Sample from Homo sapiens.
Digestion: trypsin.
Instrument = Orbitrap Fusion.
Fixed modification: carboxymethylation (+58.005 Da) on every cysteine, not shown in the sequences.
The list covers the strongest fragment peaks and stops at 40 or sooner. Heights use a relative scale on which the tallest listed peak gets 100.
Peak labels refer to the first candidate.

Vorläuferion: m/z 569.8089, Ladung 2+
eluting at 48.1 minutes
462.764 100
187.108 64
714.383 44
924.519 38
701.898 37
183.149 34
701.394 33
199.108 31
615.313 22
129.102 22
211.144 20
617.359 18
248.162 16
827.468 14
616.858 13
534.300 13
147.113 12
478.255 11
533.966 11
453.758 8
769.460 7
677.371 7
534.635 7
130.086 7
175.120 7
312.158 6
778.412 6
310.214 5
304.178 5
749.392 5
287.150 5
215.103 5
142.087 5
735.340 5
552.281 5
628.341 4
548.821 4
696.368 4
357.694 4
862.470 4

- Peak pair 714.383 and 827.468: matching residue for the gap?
  Delta = 113.085; match: leucine or isoleucine (L/I) (residue mass 113.084).

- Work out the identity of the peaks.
  147.113 (y1 +K), 248.162 (y2 +T), 478.255 (y4 +TE), 615.313 (y5 +H), 714.383 (y6 +V), 357.694 (y6 2+), 827.468 (y7 +I), 924.519 (y8 +P), 462.764 (y8 2+), 215.103 (b2 +DV), 312.158 (b3 +P), 129.102 (y1-H2O), 130.086 (y1-NH3), 696.368 (y6-H2O), 453.758 (y8-H2O 2+), 187.108 (a2), 183.149 (internal-PI-CO), 211.144 (internal-PI), 310.214 (internal-VPI)

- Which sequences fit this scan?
  DVPIVHTETK, probability 99%

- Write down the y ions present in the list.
  y1, y2, y4, y5, y6, y7 and y8.